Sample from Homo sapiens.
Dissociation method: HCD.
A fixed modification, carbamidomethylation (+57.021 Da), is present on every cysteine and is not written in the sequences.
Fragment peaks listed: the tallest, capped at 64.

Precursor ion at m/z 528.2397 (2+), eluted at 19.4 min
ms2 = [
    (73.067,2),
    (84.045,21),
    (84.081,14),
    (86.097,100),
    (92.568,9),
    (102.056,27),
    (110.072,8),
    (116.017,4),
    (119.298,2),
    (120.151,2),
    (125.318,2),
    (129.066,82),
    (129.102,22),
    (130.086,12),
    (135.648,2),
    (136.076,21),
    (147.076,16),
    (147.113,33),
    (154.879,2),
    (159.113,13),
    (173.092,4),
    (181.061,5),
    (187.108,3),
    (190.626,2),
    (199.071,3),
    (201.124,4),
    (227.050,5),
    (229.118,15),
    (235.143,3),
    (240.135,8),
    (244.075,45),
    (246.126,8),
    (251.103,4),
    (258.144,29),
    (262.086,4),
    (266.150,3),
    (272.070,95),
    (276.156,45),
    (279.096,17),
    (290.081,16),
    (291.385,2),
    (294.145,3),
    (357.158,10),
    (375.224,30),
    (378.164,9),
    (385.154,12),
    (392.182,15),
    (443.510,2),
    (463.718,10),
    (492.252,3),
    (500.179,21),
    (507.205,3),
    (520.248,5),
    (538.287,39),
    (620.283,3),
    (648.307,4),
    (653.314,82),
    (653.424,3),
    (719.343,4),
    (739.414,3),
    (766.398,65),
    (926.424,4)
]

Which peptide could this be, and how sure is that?
ECIDYVEK
Assignment confidence: high

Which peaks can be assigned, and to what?
84.045 = E-H2O immonium | 84.081 = K-NH3 immonium | 86.097 = L/I immonium | 102.056 = a1 | 129.102 = y1-H2O | 130.086 = y1-NH3 | 136.076 = Y immonium | 147.113 = y1 | 201.124 = int. ID-CO | 229.118 = int. ID | 251.103 = int. DY-CO | 258.144 = y2-H2O | 262.086 = a2 | 272.070 = b2-H2O | 276.156 = y2 | 279.096 = int. DY | 290.081 = b2 | 375.224 = y3 | 378.164 = int. DYV | 385.154 = b3-H2O | 392.182 = int. IDY | 463.718 = y7++ | 500.179 = b4-H2O | 507.205 = int. DYVE | 538.287 = y4 | 653.314 = y5 | 766.398 = y6 | 926.424 = y7

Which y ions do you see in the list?
y1, y2, y3, y4, y5, y6 and y7.